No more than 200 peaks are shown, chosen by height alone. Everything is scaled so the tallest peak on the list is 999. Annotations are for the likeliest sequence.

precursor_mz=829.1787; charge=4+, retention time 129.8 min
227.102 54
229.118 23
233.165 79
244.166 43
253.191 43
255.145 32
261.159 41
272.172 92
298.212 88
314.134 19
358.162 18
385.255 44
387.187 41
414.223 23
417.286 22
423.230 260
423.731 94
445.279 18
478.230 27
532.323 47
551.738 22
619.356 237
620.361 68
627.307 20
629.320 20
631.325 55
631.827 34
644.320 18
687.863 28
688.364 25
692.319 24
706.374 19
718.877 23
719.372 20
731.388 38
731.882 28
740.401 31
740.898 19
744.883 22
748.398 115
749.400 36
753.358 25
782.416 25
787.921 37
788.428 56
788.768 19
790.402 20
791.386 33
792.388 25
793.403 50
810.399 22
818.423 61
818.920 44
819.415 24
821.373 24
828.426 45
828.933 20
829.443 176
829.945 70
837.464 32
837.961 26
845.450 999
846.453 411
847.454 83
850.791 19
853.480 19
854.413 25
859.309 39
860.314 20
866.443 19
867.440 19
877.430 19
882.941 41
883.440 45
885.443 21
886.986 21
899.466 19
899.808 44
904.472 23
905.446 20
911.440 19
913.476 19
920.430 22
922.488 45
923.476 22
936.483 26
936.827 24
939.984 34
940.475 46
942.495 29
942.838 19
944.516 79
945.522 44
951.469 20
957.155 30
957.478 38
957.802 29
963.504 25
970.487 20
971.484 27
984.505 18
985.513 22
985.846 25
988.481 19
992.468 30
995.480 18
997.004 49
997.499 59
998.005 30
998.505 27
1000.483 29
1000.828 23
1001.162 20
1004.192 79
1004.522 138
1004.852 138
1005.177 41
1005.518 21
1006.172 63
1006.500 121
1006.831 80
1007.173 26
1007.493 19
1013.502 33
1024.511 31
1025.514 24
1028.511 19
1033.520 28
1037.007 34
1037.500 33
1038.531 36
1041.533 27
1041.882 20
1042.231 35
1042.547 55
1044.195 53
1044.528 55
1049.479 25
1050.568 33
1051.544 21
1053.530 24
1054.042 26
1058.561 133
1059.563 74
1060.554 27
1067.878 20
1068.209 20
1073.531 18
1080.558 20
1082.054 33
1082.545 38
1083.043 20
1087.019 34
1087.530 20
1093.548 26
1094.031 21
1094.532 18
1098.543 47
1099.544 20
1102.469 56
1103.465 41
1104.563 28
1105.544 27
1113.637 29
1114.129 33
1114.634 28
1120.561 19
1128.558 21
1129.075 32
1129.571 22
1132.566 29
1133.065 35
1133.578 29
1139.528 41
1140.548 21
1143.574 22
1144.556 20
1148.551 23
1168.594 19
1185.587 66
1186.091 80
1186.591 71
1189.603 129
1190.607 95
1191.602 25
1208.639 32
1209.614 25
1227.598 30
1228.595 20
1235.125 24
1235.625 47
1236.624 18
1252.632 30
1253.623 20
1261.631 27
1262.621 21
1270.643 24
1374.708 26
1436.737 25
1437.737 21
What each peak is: 227.10 [PE internal]; 229.12 [LD internal]; 233.17 [IF-CO internal]; 255.15 [y2-NH3]; 261.16 [IF internal]; 272.17 [y2]; 298.21 [b3]; 314.13 [PES internal]; 358.16 [DLE internal]; 385.26 [y3]; 387.19 [TGLD internal]; 414.22 [y7-H2O++]; 417.29 [a4]; 423.23 [y7++]; 423.73 [y7++ M+1]; 445.28 [b4]; 478.23 [FSDK internal]; 532.32 [b5]; 619.36 [y5]; 620.36 [y5 M+1]; 629.32 [b6-H2O]; 687.86 [y11++]; 688.36 [y11++ M+1]; 718.88 [b13++]; 719.37 [b13++ M+1]; 744.88 [y12++]; 748.40 [y6]; 749.40 [y6 M+1]; 818.42 [y13++]; 818.92 [y13++ M+1]; 819.42 [y13++ M+2]; 845.45 [y7]; 846.45 [y7 M+1]; 847.45 [y7 M+2]; 882.94 [y14++]; 883.44 [y14++ M+1]; 904.47 [b16-H2O++]; 913.48 [b16++]; 922.49 [b8]; 944.52 [y8]; 945.52 [y8 M+1]; 957.16 [y24+++]; 970.49 [b17++]; 988.48 [y16-NH3++]; 997.00 [y16++]; 997.50 [y16++ M+1]; 998.01 [y16++ M+2]; 998.51 [y16++ M+3]; 1006.17 [y25+++]; 1006.50 [y25+++ M+1]; 1006.83 [y25+++ M+2]; 1007.17 [y25+++ M+3]; 1033.52 [b9-NH3]; 1041.53 [y9-NH3]; 1050.57 [b9]; 1053.53 [y17++]; 1058.56 [y9]; 1059.56 [y9 M+1]; 1073.53 [y18-NH3++]; 1082.05 [y18++]; 1128.56 [b19++]; 1132.57 [y19++]; 1133.07 [y19++ M+1]; 1185.59 [b20++]; 1186.09 [b20++ M+1]; 1186.59 [b20++ M+2]; 1189.60 [y10]; 1190.61 [y10 M+1]; 1191.60 [y10 M+2]; 1208.64 [b11]; 1235.13 [b21++]; 1235.63 [b21++ M+1]; 1261.63 [y21-NH3++]; 1374.71 [y11]; 1436.74 [b13]; 1437.74 [b13 M+1]
Top candidate: LAIFSDKFQTGLDLEFNK[Carbamidomethyl]MNVPESFLPR
Match confidence: 0.90
Runners-up: none
Molecular formula: C152H233N37O44S; Monoisotopic mass: 3312.6853 Da; Share of listed intensity explained: 57%; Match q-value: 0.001; Organism: Nematostella vectensis

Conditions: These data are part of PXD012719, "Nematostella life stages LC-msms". The biological source of the sample is Nematostella vectensis. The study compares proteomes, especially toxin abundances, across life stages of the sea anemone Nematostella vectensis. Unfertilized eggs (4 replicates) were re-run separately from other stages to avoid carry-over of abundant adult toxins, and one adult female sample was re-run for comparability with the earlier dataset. Digestion: trypsin. The mass spectrometer used was Q Exactive, with HCD as the fragmentation method.